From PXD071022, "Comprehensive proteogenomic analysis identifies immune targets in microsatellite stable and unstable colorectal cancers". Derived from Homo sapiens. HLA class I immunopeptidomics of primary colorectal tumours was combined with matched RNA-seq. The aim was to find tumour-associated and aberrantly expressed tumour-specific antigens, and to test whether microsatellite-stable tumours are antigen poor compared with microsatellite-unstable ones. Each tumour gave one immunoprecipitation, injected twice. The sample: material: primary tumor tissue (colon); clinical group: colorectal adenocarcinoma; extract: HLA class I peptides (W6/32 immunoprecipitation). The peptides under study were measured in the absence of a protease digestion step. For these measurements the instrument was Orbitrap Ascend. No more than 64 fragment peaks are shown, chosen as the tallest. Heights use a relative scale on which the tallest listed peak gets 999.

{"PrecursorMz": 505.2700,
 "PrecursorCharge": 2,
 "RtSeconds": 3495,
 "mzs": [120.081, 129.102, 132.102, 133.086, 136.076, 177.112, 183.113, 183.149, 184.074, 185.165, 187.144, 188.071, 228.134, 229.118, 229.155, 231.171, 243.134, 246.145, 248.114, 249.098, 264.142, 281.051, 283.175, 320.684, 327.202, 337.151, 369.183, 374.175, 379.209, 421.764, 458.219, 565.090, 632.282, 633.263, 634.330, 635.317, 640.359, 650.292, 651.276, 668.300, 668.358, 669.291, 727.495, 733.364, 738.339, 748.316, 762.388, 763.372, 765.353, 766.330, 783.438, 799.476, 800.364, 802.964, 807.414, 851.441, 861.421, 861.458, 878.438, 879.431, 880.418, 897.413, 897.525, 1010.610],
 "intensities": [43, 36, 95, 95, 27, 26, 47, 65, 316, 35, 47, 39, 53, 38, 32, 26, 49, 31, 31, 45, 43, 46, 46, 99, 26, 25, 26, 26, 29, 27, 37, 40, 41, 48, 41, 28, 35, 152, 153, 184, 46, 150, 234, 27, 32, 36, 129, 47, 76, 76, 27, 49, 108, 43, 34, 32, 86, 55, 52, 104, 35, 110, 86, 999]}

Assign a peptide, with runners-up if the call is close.
QHISDSPII
Assignment confidence: very likely, 95%

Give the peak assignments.
b6 (668.300); b6-NH3 (651.276); b6-H2O (650.292); y1 (132.102); b7 (765.353); b8 (878.438); b2-NH3 (249.098); b2-H2O (248.114); b3 (379.209); b7-H2O^2+ (374.175)

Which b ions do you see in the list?
b3, b6, b7 and b8.